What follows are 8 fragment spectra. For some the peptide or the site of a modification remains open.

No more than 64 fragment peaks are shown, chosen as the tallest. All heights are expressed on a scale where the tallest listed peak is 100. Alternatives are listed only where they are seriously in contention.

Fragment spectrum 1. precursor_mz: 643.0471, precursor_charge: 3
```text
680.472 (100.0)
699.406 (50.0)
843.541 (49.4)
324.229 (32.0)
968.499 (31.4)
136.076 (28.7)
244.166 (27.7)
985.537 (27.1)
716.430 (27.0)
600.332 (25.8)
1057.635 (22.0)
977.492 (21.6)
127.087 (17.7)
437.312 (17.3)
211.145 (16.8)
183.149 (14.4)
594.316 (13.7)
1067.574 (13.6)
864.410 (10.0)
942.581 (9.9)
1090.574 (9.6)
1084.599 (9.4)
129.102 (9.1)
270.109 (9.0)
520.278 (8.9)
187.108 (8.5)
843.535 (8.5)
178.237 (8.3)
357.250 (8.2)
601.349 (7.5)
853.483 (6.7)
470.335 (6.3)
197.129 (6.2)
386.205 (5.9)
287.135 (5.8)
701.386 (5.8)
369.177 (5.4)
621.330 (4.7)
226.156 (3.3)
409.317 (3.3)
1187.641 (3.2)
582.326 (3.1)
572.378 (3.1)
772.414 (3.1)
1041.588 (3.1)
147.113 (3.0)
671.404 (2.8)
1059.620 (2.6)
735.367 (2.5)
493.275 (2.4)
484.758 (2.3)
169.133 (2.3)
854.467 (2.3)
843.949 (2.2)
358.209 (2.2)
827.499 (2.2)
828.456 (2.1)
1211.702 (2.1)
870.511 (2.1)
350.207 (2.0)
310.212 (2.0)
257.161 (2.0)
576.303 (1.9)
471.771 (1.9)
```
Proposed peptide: KQETLVK(carb)DVYPLLLPK, 0.90
Chemical formula: C90H151N21O25; Theoretical neutral mass: 1926.1190 Da; Intensity explained: 66%; Protein's organism: Trichoplusia ni; Residues the ladder does not order: K1-Q2, T4-L5, P11-L12
Identified fragments: 129.102 -> y1-H2O | 136.076 -> imm(Y) | 147.113 -> y1 | 183.149 -> internal PL-CO | 211.145 -> internal PL | 226.156 -> y2-H2O | 244.166 -> y2 | 257.161 -> b2 | 287.135 -> internal K(carb)D | 324.229 -> internal PLL | 350.207 -> b6²⁺ | 357.250 -> y3 | 358.209 -> a3 | 369.177 -> b3-NH3 | 386.205 -> b3 | 437.312 -> internal PLLL | 470.335 -> y4 | 484.758 -> b8-NH3²⁺ | 493.275 -> b8²⁺ | 582.326 -> b5-H2O | 600.332 -> b5 | 680.472 -> y6 | 699.406 -> b6 | 843.535 -> y7 | 853.483 -> b7-NH3 | 870.511 -> b7 | 968.499 -> b8-NH3 | 985.537 -> b8 | 1057.635 -> y9 | 1067.574 -> b9-NH3 | 1084.599 -> b9 | 1211.702 -> y10-NH3

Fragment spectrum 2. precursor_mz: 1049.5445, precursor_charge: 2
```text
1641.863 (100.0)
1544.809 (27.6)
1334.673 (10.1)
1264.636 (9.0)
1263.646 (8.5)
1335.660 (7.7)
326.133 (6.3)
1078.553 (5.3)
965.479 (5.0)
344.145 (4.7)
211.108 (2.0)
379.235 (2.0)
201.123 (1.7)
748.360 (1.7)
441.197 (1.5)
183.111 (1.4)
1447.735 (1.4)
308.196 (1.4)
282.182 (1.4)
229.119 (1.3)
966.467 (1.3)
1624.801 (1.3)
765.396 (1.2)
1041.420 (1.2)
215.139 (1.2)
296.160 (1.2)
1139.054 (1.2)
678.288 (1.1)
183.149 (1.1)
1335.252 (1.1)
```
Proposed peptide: EVDLPPIAGQLAEW(diox)GTLTR, 0.80; alternatively other, 0.20
Identified fragments: 201.123 -> a2 | 211.108 -> b2-H2O | 215.139 -> internal TL | 229.119 -> b2 | 282.182 -> internal PIA | 308.196 -> internal LPP | 326.133 -> b3-H2O | 344.145 -> b3 | 379.235 -> internal PPIA | 748.360 -> y6-NH3 | 765.396 -> y6 | 965.479 -> y8 | 1078.553 -> y9 | 1263.646 -> y11 | 1334.673 -> y12 | 1544.809 -> y14 | 1641.863 -> y15

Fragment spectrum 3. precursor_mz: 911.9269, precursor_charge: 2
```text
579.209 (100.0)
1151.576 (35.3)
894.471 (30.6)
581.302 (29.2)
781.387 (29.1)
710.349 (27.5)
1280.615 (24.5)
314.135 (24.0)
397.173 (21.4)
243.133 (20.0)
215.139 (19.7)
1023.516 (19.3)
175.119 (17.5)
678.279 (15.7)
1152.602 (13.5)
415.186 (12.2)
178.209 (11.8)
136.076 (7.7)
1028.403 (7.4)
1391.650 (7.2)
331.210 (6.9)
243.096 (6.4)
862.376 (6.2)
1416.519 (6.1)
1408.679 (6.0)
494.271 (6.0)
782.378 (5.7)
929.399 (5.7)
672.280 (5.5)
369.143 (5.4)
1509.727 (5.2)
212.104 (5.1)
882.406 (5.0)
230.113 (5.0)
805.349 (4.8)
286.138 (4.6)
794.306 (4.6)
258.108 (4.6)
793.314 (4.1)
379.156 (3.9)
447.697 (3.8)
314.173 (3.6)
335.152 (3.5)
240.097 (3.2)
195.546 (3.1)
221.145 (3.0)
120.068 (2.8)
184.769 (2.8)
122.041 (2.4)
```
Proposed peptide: (fo)-VDATQEQELAESYGVR, 0.85; alternatively other, 0.15
Chemical formula: C76H119N21O31; Theoretical neutral mass: 1821.8381 Da; Intensity explained: 65%; Residues the ladder does not order: V1-D2, G14-V15
Identified fragments: 136.076 -> imm(Y) | 175.119 -> y1 | 212.104 -> internal TQ-H2O | 215.139 -> internal EL-CO | 230.113 -> internal TQ | 240.097 -> internal QE-H2O | 243.096 -> b2 | 243.133 -> internal EL | 258.108 -> internal QE | 286.138 -> a3 | 314.135 -> b3 | 314.173 -> internal ELA | 331.210 -> y3 | 397.173 -> b4-H2O | 415.186 -> b4 | 494.271 -> y4 | 581.302 -> y5 | 672.280 -> b6 | 710.349 -> y6 | 781.387 -> y7 | 782.378 -> y14-NH3²⁺ | 894.471 -> y8 | 929.399 -> b8 | 1023.516 -> y9 | 1151.576 -> y10 | 1280.615 -> y11 | 1391.650 -> y12-NH3 | 1408.679 -> y12 | 1509.727 -> y13

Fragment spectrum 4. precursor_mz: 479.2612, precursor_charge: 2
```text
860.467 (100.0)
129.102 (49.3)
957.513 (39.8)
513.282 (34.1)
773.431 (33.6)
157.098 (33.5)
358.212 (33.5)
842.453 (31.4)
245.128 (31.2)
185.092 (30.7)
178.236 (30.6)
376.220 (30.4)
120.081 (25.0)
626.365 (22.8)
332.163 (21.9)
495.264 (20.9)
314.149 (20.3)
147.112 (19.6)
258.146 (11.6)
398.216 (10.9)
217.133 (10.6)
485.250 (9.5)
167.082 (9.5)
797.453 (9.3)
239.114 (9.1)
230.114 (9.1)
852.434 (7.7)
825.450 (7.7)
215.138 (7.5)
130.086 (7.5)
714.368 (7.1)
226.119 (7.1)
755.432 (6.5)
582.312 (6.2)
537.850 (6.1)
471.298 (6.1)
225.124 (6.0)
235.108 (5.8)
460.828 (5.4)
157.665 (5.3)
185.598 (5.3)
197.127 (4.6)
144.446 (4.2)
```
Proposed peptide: PSFIHTQK, 0.99
Chemical formula: C44H68N12O12; Theoretical neutral mass: 956.5080 Da; Intensity explained: 73%; Residues the ladder does not order: T6-Q7
Identified fragments: 120.081 -> imm(F) | 129.102 -> y1-H2O | 130.086 -> y1-NH3 | 147.112 -> y1 | 157.098 -> a2 | 167.082 -> b2-H2O | 185.092 -> b2 | 230.114 -> internal TQ | 235.108 -> internal SF | 239.114 -> internal HT | 258.146 -> y2-NH3 | 314.149 -> b3-H2O | 332.163 -> b3 | 358.212 -> y3-H2O | 376.220 -> y3 | 485.250 -> internal SFIH | 495.264 -> y4-H2O | 513.282 -> y4 | 582.312 -> b5 | 626.365 -> y5 | 755.432 -> y6-H2O | 773.431 -> y6 | 842.453 -> y7-H2O | 860.467 -> y7

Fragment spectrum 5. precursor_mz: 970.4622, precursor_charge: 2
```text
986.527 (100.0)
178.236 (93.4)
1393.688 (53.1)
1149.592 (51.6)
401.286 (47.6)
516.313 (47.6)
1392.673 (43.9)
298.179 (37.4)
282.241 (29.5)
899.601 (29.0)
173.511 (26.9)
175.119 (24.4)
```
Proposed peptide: GLTQM(ox)NEYNEQVDLLR isolated at M+1, 0.85; alternatively other, 0.15
Chemical formula: C81H131N23O30S; Theoretical neutral mass: 1937.9153 Da; Intensity explained: 63%; Protein's organism: Trichoplusia ni; Residues the ladder does not order: G1-M5, N6-E7, N9-V12
Identified fragments: 175.119 -> y1 | 401.286 -> y3 | 516.313 -> y4 | 986.527 -> y8 | 1149.592 -> y9 | 1392.673 -> y11 | 1393.688 -> y11 iso1

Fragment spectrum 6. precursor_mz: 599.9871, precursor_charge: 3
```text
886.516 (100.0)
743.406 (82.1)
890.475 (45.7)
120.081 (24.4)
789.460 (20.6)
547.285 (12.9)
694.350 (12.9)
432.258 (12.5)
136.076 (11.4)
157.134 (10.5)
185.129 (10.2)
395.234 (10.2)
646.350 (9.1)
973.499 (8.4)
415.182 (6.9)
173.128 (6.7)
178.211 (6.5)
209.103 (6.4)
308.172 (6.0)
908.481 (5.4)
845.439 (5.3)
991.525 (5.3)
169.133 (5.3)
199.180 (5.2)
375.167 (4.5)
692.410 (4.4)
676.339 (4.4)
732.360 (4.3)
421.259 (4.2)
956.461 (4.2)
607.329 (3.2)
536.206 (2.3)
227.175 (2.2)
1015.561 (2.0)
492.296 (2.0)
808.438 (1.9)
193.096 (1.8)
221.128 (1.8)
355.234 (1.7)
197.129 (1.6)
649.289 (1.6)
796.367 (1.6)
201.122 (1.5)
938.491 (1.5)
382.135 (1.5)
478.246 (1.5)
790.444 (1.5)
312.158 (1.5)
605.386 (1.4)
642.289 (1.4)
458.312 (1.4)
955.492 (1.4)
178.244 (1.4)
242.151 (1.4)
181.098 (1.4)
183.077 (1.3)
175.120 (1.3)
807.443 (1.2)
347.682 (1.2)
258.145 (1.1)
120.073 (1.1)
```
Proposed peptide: AHVLADSLTFPVN(deam)GISR, 0.99
Chemical formula: C80H128N22O25; Theoretical neutral mass: 1796.9421 Da; Intensity explained: 57%; Protein's organism: Trichoplusia ni; Residues the ladder does not order: A1-H2, G14-S16
Identified fragments: 120.081 -> imm(F) | 157.134 -> internal LA-CO | 169.133 -> internal PV-CO | 173.128 -> internal SL-CO | 175.120 -> y1 | 185.129 -> internal LA | 197.129 -> internal PV | 201.122 -> internal SL | 209.103 -> b2 | 258.145 -> internal GIS | 308.172 -> b3 | 312.158 -> internal PVN(deam) | 347.682 -> b7²⁺ | 421.259 -> b4 | 432.258 -> y4 | 492.296 -> b5 | 547.285 -> y5 | 607.329 -> b6 | 646.350 -> y6 | 676.339 -> b7-H2O | 694.350 -> b7 | 743.406 -> y7 | 807.443 -> b8 | 890.475 -> y8 | 908.481 -> b9 | 973.499 -> y9-H2O | 991.525 -> y9

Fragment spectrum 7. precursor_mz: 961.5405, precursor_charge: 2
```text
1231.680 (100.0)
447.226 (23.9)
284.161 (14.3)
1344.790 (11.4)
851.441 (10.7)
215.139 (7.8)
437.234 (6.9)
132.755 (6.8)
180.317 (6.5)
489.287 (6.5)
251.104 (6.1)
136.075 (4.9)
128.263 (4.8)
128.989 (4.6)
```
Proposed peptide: TLSYILPAIVHINN(deam)QPK, 0.50; alternatively TLSYILPAIVHIN(deam)NQPK, 0.35; alternatively other, 0.15
Too few site-determining ions to place the modification firmly.
Identified fragments for the first candidate: 136.075 -> imm(Y) | 215.139 -> b2 | 251.104 -> internal SY | 284.161 -> b3-H2O | 447.226 -> b4-H2O | 851.441 -> y7 | 1231.680 -> y11 | 1344.790 -> y12

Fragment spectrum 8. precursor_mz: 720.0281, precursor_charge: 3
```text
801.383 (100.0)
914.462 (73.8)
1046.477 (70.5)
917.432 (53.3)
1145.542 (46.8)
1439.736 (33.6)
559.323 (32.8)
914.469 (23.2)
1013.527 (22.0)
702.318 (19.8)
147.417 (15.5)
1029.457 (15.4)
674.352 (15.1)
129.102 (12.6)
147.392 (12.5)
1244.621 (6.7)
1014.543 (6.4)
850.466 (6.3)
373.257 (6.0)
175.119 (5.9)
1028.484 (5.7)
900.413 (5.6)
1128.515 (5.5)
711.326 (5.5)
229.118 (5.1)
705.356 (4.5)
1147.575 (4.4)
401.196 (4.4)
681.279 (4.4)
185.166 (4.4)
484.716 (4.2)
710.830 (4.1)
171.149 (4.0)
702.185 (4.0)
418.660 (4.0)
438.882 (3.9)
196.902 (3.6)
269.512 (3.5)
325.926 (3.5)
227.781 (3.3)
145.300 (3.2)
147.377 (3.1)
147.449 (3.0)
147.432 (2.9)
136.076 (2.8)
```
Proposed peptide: MAKP(ox)EEVLVVENEN(deam)GEVVR, 0.60; alternatively M(ox)AKPEEVLVVENEN(deam)GEVVR, 0.40
Too few site-determining ions to place the modification firmly.
Identified fragments for the first candidate: 175.119 -> y1 | 229.118 -> internal EV | 373.257 -> y3 | 401.196 -> b7²⁺ | 559.323 -> y5 | 674.352 -> y6 | 702.318 -> b6 | 801.383 -> b7 | 900.413 -> y8-NH3 | 914.462 -> b8 | 917.432 -> y8 | 1013.527 -> b9 | 1028.484 -> y9-H2O | 1029.457 -> y9-NH3 | 1046.477 -> y9 | 1128.515 -> y10-NH3 | 1145.542 -> y10 | 1244.621 -> y11 | 1439.736 -> y13-NH3

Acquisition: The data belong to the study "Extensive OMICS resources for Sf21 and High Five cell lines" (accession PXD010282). Organisms in this study: Spodoptera frugiperda and Trichoplusia ni. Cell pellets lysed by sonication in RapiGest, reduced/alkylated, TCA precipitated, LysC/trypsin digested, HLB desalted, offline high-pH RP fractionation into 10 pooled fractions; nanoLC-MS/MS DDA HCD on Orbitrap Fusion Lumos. Protease used: trypsin. Note that fragments of known charge are reported as if singly charged.